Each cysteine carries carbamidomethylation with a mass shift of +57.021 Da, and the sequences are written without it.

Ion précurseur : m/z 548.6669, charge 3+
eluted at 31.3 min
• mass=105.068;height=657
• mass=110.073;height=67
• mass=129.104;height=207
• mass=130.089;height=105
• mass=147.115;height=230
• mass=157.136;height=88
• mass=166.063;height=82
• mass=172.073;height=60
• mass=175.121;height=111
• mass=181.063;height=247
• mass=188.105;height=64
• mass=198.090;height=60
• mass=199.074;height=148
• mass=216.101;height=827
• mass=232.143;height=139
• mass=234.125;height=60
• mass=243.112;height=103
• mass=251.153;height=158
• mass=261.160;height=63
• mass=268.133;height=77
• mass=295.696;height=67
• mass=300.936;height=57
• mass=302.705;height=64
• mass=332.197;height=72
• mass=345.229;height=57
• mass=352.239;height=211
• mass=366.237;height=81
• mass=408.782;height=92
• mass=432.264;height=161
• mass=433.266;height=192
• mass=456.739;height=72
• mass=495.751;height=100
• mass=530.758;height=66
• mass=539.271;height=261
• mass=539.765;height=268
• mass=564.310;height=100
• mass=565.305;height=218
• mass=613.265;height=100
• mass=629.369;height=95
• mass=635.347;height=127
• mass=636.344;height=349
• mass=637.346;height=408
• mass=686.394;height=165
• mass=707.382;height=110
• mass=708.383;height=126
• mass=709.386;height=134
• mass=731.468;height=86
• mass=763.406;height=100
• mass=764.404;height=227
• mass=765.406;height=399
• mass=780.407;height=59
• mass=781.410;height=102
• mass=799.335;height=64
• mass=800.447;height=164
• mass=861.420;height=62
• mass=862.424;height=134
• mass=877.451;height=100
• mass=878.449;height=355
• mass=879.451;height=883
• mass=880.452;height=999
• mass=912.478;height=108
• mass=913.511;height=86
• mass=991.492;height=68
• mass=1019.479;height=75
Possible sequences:
#1 IHGKPVVINGPTVANK 90%
Modifications: none
Formula: C74H126N22O20
Calculated monoisotopic mass: 1642.9519 Da
Cleavages seen: 7 of 15
From protein: ABC transporter ATP-binding protein (RAK27_09340, A0AAW9K6I4)
Residues: 66-81
Taxon: Carnobacterium maltaromaticum
Neutral mass: 1642.979 Da
Stretches of unproven order: I1-H2, G3-V7, I8-N9, P11-V13
Fragment assignments:
110.07	Imm-H
129.10	y1-H2O
130.09	y1-NH3
147.12	y1
251.15	b2
261.16	y2
332.20	y3
366.24	b7^2
629.37	y6
686.39	y7
731.47	b7

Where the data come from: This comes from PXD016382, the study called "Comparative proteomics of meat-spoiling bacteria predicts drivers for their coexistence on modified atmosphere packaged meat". The sample: material: bacterial cells; medium: meat simulation medium; time: exponential growth phase. Enzymatic digestion was performed using trypsin. Acquired on Q Exactive HF-X with HCD.